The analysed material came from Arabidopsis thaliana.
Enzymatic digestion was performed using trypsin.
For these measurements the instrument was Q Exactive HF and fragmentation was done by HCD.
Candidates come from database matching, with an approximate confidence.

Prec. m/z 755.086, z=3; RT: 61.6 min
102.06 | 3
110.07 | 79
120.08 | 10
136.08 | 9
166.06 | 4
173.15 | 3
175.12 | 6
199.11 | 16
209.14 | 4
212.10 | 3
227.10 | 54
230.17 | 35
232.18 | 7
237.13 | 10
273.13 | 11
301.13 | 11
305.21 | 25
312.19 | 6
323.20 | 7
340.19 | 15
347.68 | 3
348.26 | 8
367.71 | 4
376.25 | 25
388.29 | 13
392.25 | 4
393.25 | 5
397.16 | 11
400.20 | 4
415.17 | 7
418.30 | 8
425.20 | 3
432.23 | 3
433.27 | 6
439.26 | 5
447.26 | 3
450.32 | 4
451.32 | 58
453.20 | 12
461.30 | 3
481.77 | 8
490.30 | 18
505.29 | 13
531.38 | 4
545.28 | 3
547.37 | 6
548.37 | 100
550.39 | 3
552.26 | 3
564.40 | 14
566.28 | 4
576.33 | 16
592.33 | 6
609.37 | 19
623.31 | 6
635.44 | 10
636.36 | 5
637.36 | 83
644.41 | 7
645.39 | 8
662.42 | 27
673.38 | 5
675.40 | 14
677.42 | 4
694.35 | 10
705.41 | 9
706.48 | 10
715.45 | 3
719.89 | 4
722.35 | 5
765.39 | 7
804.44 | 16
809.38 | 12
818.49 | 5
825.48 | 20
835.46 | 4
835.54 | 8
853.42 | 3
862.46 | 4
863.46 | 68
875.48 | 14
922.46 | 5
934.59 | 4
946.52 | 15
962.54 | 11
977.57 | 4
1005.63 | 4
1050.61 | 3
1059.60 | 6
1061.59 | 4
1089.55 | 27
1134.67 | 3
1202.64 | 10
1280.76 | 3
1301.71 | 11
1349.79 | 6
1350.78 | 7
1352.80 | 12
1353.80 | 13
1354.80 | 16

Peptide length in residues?
Residue count: 15.

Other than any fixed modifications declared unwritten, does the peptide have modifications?
Yes. Modification entry: a TMTpro tag on the N-terminus and a TMTpro tag on K15.

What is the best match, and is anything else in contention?
(+304.21)-AGGFPEPEIVHYNPK(+304.21) 0.99

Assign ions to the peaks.
102.06: imm(E)
110.07: imm(H)
120.08: imm(F)
136.08: imm(Y)
199.11: int PE-CO
209.14: int VH-CO
212.10: int NP
227.10: int PE
237.13: int VH
273.13: int HY-CO
301.13: int HY
305.21: intact tag
323.20: y3-NH3^2
340.19: int PEI
348.26: a1
376.25: b1
400.20: int VHY
415.17: int HYN
433.27: b2
439.26: int PEIV
451.32: y1
453.20: int PEPE
481.77: y5^2
490.30: b3
548.37: y2
566.28: int PEPEI
609.37: a4
637.36: b4
644.41: y3-H2O
645.39: y3-NH3
662.42: y3
719.89: b11^2
825.48: y4
835.46: a6
863.46: b6
962.54: y5
1089.55: b8
1202.64: b9
1301.71: b10
Likely co-fragmented peptide: (+304.21)-AEAVEAALK(+304.21), 2+, precursor 755.46. Ions: b2 505.29, y2 564.40, b3 576.33, y3 635.44, b4 675.40, y4 706.48, b5 804.44, b6 875.48, y6 934.59, b7 946.52, y7 1005.63, b8 1059.60, y8 1134.67